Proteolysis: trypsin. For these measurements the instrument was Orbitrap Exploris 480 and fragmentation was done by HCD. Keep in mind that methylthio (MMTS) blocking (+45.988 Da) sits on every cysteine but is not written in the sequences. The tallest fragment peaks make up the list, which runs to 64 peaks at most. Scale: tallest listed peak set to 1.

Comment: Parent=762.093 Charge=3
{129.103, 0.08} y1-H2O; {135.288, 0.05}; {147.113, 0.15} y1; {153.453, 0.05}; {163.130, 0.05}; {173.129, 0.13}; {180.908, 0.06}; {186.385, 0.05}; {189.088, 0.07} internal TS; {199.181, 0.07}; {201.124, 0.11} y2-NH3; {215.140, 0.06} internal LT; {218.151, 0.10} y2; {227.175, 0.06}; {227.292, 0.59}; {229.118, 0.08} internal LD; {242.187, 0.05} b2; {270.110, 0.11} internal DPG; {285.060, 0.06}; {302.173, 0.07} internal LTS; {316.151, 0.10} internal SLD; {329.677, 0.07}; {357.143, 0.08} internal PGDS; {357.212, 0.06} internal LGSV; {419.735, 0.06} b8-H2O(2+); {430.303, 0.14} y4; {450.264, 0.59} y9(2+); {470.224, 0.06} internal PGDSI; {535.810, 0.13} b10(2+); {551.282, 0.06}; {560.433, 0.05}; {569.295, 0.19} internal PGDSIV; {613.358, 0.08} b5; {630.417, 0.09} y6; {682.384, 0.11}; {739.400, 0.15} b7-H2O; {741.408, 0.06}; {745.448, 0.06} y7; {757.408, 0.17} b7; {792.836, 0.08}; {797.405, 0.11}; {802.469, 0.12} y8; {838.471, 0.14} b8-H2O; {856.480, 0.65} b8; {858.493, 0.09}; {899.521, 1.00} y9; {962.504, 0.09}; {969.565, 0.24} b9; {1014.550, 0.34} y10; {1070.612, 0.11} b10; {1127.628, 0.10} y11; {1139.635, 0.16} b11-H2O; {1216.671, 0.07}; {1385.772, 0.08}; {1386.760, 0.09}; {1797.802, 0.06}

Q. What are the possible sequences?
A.
- KLEELGSVLTSLDPGDSIVIAK (confident, 99%)

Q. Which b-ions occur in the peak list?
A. b2, b5, b7, b8, b9 and b10.